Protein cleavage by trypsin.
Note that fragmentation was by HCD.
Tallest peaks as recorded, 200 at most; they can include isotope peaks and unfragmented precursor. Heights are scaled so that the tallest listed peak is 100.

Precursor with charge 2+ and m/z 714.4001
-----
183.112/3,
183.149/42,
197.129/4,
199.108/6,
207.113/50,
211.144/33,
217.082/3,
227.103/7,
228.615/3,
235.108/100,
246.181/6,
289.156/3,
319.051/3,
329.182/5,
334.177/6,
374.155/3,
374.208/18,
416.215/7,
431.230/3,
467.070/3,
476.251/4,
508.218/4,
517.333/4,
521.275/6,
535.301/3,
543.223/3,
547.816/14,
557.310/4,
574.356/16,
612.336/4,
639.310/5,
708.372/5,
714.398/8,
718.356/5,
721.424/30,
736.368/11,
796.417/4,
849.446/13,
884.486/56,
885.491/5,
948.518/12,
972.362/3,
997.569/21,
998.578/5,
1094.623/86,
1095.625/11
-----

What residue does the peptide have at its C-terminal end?
It is lysine (K).

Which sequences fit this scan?
YAVPLYFGSALVK
Assignment confidence: almost certain, 99%

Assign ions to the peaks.
183.149 [internal PL-CO], 197.129 [internal VP], 207.113 [a2], 211.144 [internal PL], 235.108 [b2], 246.181 [y2], 329.182 [internal GSAL], 334.177 [b3], 374.208 [internal PLY], 431.230 [b4], 517.333 [y5], 521.275 [internal PLYF], 547.816 [y10 2+], 574.356 [y6], 714.398 [parent 2+], 721.424 [y7], 884.486 [y8], 885.491 [y8 13C], 997.569 [y9], 998.578 [y9 13C], 1094.623 [y10], 1095.625 [y10 13C]

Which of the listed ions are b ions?
b2, b3 and b4.

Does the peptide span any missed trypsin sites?
No, none.

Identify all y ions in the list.
y2, y5, y6, y7, y8, y9 and y10.